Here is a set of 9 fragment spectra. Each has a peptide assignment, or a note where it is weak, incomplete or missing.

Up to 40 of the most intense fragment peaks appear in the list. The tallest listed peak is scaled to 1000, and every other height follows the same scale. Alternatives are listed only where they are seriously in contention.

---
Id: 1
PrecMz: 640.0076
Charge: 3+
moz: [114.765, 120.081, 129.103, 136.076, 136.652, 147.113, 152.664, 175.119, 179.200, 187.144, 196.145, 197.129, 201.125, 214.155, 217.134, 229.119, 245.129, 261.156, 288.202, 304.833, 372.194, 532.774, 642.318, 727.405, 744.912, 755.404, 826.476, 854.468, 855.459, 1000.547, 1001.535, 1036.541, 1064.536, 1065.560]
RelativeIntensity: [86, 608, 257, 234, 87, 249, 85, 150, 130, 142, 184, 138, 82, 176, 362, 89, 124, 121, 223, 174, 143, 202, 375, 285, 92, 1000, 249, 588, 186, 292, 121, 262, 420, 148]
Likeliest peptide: ELRDQLVPFM(ox)EGLLNK - 0.90
Modified residues: oxidation on M10
Error: -1.0 ppm
Share of listed intensity explained: 65%
Explained peaks: {"755.40": "b6", "120.08": "imm F", "854.47": "b7", "1064.54": "y9", "642.32": "b5", "217.13": "int. PF-CO", "1000.55": "y9-CH4SO", "727.41": "a6", "129.10": "y1-H2O", "147.11": "y1", "826.48": "a7", "532.77": "y9 2+", "197.13": "int. VP", "245.13": "int. PF", "261.16": "y2"}

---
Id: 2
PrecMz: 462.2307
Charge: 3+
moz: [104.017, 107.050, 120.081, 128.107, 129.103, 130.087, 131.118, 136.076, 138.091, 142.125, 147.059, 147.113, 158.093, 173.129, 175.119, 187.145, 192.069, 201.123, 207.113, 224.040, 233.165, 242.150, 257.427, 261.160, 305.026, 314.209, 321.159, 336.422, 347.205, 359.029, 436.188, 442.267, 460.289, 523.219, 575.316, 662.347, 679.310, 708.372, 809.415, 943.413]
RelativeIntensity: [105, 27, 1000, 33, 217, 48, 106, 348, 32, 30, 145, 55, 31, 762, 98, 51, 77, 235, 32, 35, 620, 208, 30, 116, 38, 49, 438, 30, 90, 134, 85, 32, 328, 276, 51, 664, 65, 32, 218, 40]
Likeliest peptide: SIIQYTGVSDC[+71.0371]K - 0.90
Protein's organism: Bacillus subtilis
Explained peaks: {"173.13": "a2", "321.16": "y2", "136.08": "imm Y", "523.22": "y4", "201.12": "b2", "129.10": "y1-H2O", "436.19": "y3", "679.31": "y6", "147.11": "y1", "314.21": "b3", "130.09": "y1-NH3", "943.41": "y8", "442.27": "b4"}

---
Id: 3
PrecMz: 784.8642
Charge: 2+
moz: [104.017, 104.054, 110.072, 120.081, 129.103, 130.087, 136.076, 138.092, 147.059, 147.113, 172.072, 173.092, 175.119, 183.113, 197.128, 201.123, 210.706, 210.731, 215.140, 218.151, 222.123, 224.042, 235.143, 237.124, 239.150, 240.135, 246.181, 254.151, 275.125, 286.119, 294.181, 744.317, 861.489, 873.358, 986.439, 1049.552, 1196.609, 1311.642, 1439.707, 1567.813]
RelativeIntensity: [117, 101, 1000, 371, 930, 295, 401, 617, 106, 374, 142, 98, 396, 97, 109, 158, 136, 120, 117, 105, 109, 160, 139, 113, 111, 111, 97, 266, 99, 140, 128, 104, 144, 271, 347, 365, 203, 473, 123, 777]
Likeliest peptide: NGGGPSLIEC[+71.0371]MTYR - 0.90
Protein's organism: Bacillus subtilis
Explained peaks: {"136.08": "imm Y", "175.12": "y1", "986.44": "y7", "873.36": "y6", "172.07": "b2", "286.12": "b4", "744.32": "y5", "104.05": "imm M"}

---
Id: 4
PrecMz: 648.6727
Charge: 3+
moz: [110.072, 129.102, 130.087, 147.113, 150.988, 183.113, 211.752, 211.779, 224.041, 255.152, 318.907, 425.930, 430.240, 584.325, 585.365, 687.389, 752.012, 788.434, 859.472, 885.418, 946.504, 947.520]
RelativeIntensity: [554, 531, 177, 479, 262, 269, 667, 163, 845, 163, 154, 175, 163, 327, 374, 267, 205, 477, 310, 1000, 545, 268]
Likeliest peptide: AYHGNTLGALSATGQAQRK - 0.90
Modified residues: none
Error: -0.5 ppm
Share of listed intensity explained: 54%
Protein's organism: Bacillus subtilis
Explained peaks: {"885.42": "b9", "110.07": "imm H", "946.50": "y9", "129.10": "y1-H2O", "147.11": "y1", "788.43": "y7", "859.47": "y8", "687.39": "y6", "130.09": "y1-NH3", "430.24": "y8 2+"}

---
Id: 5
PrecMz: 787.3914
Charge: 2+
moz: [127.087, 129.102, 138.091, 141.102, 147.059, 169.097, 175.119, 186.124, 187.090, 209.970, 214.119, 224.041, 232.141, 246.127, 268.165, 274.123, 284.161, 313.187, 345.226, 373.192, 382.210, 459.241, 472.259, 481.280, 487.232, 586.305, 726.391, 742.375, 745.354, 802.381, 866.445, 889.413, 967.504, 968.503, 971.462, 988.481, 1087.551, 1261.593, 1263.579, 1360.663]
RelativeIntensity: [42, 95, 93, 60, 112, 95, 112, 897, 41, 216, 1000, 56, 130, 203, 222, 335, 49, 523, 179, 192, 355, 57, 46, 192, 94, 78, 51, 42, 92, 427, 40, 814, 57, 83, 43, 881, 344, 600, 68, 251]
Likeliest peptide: NVVC[+71.0371]VVSGGNNDIGR - 0.90
Protein's organism: Bacillus subtilis
Explained peaks: {"214.12": "b2", "186.12": "a2", "988.48": "y10", "889.41": "y9", "1261.59": "y12", "313.19": "b3", "802.38": "y8", "1087.55": "y11", "274.12": "int. VC[+71.0371]", "1360.66": "y13", "246.13": "int. VC[+71.0371]-CO", "373.19": "int. VVC[+71.0371]", "345.23": "y3", "232.14": "y2", "175.12": "y1", "487.23": "b4", "745.35": "y7", "586.31": "b5", "459.24": "a4", "472.26": "int. VVC[+71.0371]V", "971.46": "y10-NH3"}

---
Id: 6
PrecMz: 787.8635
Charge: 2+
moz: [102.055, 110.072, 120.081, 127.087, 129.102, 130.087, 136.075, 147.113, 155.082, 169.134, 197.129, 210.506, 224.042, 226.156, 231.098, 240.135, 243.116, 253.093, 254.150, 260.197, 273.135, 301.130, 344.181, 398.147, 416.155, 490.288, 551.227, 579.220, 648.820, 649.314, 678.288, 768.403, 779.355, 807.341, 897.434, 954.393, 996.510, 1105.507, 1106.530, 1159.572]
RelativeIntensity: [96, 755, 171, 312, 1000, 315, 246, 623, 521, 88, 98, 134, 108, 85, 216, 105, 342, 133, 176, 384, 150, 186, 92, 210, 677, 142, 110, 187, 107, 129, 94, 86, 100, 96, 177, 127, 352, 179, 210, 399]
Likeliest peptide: YDHYVEFMTEIK - 0.99
Modified residues: none
Error: +0.1 ppm
Share of listed intensity explained: 74%
Protein's organism: Bacillus subtilis
Explained peaks: {"129.10": "y1-H2O", "110.07": "imm H", "416.16": "b3", "147.11": "y1", "1159.57": "y9", "260.20": "y2", "996.51": "y8", "130.09": "y1-NH3", "136.08": "imm Y", "231.10": "int. TE", "398.15": "b3-H2O", "579.22": "b4", "301.13": "int. HY", "897.43": "y7", "120.08": "imm F", "273.14": "int. HY-CO", "490.29": "y4", "253.09": "int. DH", "954.39": "b7", "551.23": "a4", "648.82": "y10 2+", "779.36": "prec-NH3 2+", "102.06": "imm E", "807.34": "b6", "678.29": "b5", "344.18": "int. TEI", "768.40": "y6"}

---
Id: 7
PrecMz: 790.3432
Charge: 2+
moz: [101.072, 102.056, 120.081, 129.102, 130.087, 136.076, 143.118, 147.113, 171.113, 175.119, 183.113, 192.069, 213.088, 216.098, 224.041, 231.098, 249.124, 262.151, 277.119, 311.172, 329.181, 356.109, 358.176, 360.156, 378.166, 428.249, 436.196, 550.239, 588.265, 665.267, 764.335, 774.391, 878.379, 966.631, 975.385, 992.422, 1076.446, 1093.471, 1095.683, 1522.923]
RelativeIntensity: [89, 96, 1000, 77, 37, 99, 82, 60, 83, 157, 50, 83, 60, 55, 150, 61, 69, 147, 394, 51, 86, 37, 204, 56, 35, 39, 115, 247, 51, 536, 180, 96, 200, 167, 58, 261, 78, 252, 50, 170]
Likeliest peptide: [-17.0265]-QVFETNNVDNC[+71.0371]SR - 0.90
Protein's organism: Bacillus subtilis
Explained peaks: {"120.08": "imm F", "665.27": "y5", "277.12": "int. FE", "992.42": "y8", "1093.47": "y9", "550.24": "y4", "358.18": "b3", "878.38": "y7", "764.34": "y6", "175.12": "y1", "262.15": "y2", "436.20": "y3", "102.06": "imm E", "101.07": "imm Q", "1076.45": "y9-NH3", "249.12": "int. FE-CO", "231.10": "int. ET", "213.09": "int. ET-H2O", "360.16": "int. FET-H2O", "216.10": "int. TN", "588.27": "b5", "183.11": "a2", "378.17": "int. FET"}

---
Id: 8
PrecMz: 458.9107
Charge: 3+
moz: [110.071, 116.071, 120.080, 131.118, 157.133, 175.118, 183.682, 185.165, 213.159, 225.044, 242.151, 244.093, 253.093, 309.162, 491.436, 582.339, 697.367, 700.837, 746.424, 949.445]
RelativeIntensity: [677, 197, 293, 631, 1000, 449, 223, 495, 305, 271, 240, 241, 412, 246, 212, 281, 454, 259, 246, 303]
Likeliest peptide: IQAIDHDFFLR - 0.35; alternatively LQAIDHDFFIR - 0.30; alternatively IQAIDHDFFIR - 0.30
The I/L forms fit the peaks equally well.
Explained peaks for the leading candidate: {"110.07": "imm H", "697.37": "y5", "175.12": "y1", "949.45": "y7", "120.08": "imm F", "582.34": "y4", "242.15": "b2"}

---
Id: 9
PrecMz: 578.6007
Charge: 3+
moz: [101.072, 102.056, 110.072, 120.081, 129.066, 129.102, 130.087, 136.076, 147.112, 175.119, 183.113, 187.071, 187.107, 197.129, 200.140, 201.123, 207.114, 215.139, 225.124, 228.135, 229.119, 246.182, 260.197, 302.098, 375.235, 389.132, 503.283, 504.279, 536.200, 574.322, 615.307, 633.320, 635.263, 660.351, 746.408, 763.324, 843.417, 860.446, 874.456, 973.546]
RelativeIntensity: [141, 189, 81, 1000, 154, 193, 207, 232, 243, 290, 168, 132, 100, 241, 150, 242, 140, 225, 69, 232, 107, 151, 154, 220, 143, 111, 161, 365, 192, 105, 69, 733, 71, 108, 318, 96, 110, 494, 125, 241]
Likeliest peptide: DGGDC[+71.0371]ELVDVDEGIVK - 0.90
Explained peaks: {"147.11": "y1", "130.09": "y1-NH3", "129.10": "y1-H2O", "102.06": "imm E", "246.18": "y2", "874.46": "y8", "660.35": "y6"}

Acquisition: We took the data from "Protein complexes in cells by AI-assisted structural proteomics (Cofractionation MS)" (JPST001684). Material from Bacillus subtilis subsp. subtilis str. 168 was analysed. Digestion of the proteins employed trypsin. Mass spectrometer used: Q Exactive.